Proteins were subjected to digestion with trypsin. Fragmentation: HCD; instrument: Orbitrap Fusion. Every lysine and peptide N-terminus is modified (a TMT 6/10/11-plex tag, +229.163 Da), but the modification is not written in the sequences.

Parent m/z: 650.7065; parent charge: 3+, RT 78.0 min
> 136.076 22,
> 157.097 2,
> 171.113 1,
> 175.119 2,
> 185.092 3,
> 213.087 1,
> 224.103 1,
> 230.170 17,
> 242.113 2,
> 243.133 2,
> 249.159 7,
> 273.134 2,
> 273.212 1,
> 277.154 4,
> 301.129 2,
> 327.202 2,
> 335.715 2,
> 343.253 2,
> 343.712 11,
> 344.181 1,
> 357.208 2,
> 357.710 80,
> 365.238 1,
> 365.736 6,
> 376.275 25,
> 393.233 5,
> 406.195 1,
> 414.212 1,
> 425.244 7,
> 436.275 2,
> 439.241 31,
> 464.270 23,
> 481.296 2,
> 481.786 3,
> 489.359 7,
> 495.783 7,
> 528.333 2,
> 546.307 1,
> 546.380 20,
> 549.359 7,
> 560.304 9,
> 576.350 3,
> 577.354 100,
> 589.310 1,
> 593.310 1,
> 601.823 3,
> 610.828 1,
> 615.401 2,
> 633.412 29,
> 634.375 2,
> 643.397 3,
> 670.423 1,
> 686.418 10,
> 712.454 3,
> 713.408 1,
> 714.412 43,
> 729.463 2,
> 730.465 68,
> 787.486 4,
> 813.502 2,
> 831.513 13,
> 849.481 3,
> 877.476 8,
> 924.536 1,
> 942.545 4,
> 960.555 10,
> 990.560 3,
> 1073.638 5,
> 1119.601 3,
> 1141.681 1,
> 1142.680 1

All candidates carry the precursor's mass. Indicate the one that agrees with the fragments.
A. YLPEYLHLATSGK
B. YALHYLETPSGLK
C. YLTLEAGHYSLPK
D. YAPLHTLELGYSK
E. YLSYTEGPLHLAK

B: YALHYLETPSGLK.

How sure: 99%
Fragment matches: 136.076 immonium Y; 157.097 int PS-CO; 171.113 int GL; 185.092 int PS; 224.103 int PSG-H2O; 230.170 tag ion; 242.113 int PSG; 243.133 int LE; 249.159 int YL-CO; 273.134 int HY-CO; 277.154 int YL; 301.129 int HY; 344.181 int LET; 357.710 b4++; 365.238 a1+; 365.736 y5++; 376.275 y1+; 393.233 b1+; 406.195 int YLE; 414.212 int LHY; 436.275 a2+; 439.241 b5++; 464.270 b2+; 489.359 y2+; 495.783 b6++; 546.380 y3+; 549.359 a3+; 560.304 b7++; 577.354 b3+; 601.823 b8-H2O++; 610.828 b8++; 615.401 y4-H2O+; 633.412 y4+; 686.418 a4+; 712.454 y5-H2O+; 714.412 b4+; 730.465 y5+; 813.502 y6-H2O+; 831.513 y6+; 849.481 a5+; 877.476 b5+; 942.545 y7-H2O+; 960.555 y7+; 990.560 b6+; 1073.638 y8+; 1119.601 b7+